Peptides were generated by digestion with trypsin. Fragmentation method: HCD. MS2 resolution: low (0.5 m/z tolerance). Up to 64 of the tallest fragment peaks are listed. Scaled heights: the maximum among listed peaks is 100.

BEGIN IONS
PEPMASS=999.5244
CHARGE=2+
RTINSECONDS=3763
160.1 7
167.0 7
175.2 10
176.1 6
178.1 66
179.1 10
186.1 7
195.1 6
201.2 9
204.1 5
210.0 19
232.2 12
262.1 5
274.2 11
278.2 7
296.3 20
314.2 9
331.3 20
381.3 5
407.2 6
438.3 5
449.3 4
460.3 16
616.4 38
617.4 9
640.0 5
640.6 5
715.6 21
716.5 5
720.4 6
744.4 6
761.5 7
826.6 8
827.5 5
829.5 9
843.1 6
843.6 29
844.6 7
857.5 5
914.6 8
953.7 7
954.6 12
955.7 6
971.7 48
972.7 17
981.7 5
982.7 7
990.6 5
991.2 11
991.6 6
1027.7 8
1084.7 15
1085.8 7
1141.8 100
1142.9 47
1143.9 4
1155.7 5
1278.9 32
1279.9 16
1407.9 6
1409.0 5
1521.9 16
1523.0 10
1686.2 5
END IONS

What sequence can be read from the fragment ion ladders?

Taking the precursor at m/z 999.5244 with its charge of 2+, we get a neutral mass of 1997.034 Da.

y ladder as read from the C-terminus, with water plus a proton (19.018) as the base:
y1 175.2: +156.2 = R
y2 232.2: +57.0 = G
y3 331.3: +99.1 = V
y4 460.3: +129.0 = E
y? 616.4: +156.1 = a gap consistent with R, or G + V
y? 715.6: +99.2 = V
y? 843.6: +128.0 = K/Q
y? 971.7: +128.1 = K/Q
y? 1084.7: +113.0 = L/I
y? 1141.8: +57.1 = G
y? 1278.9: +137.1 = H
y? 1407.9: +129.0 = E
y? 1521.9: +114.0 = N
Taking the last y ion from MH+ leaves 476.1 = a gap of unknown composition

The b ladder begins at 1.007 (a proton) and is read from the N-terminus:
b2 201.2: +200.2 = a gap consistent with A + E, or L/I + S, or T + V
b3 314.2: +113.0 = L/I
b? 720.4: +406.2 = a gap of unknown composition
b? 857.5: +137.1 = H
b? 914.6: +57.1 = G
b? 1027.7: +113.1 = L/I
b? 1155.7: +128.0 = K/Q

Given the precursor mass, the b ion at 314.2 and the y ion at 1521.9 break bonds that are 162.9 apart: Y

Result: <200.2>LYNEHGL(K/Q)(K/Q)V<156.1>EVGR, incomplete where a mass is shown. I and L are not distinguished.

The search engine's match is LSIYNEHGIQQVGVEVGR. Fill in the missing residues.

200.2 = LS (calculated 200.116)
156.1 = GV (calculated 156.090)
Whole peptide: calculated 1997.033 Da, measured 1997.034.

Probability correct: 0.99
Ion assignments: y1+ at 175.2, y2+ at 232.2, y3+ at 331.3, y4+ at 460.3, y6+ at 616.4, y7+ at 715.6, y8+ at 843.6, y9+ at 971.7, y10+ at 1084.7, y11+ at 1141.8, y12+ at 1278.9, y12++ at 640.0, y13+ at 1407.9, y14+ at 1521.9, y15++ at 843.1, b2+ at 201.2, b3+ at 314.2, b6+ at 720.4, b7+ at 857.5, b8+ at 914.6, b9+ at 1027.7, b10+ at 1155.7, y8-NH3+ at 826.6, y9-H2O+ at 953.7, y9-NH3+ at 954.6, b3-H2O+ at 296.3, a4+ at 449.3, a7+ at 829.5, p-H2O++ at 990.6, y6+ isotope at 617.4, y7+ isotope at 716.5, y8-NH3+ isotope at 827.5, y8+ isotope at 844.6, y9-NH3+ isotope at 955.7, y9+ isotope at 972.7, y10+ isotope at 1085.8, y11+ isotope at 1142.9, y12+ isotope at 1279.9, y13+ isotope at 1409.0, y14+ isotope at 1523.0